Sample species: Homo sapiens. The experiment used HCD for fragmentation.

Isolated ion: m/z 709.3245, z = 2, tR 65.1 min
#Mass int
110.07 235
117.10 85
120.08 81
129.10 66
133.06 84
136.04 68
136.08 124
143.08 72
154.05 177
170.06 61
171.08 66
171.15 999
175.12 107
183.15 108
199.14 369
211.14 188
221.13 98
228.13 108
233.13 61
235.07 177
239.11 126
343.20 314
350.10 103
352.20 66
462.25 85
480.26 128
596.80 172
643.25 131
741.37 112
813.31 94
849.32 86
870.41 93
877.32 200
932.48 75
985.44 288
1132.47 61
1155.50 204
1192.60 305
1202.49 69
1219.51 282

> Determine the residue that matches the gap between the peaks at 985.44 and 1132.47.
The gap equals 147.03 and corresponds to methionine (M) with oxidation, which has a residue mass of 147.04.

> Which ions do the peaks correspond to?
ion	m/z
y1 +N	133.06
y3 +PL	343.20
y4 +H	480.26
y6 +NF	741.37
y7 +E	870.41
y8 +D	985.44
y9 +M[Oxidation]	1132.47
y10 +S	1219.51
b2 +VV	199.14
y2-H2O	228.13
y4-H2O	462.25
y10-CH4SO	1155.50
a2	171.15
int PL-CO	183.15
int PL	211.14
int SM[Oxidation]	235.07
int SM[Oxidation]D	350.10
Imm-H	110.07
Imm-F	120.08

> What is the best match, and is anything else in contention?
1) VVSM[Oxidation]DENFHPLN | 99%

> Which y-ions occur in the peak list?
y1, y3, y4, y6, y7, y8, y9 and y10.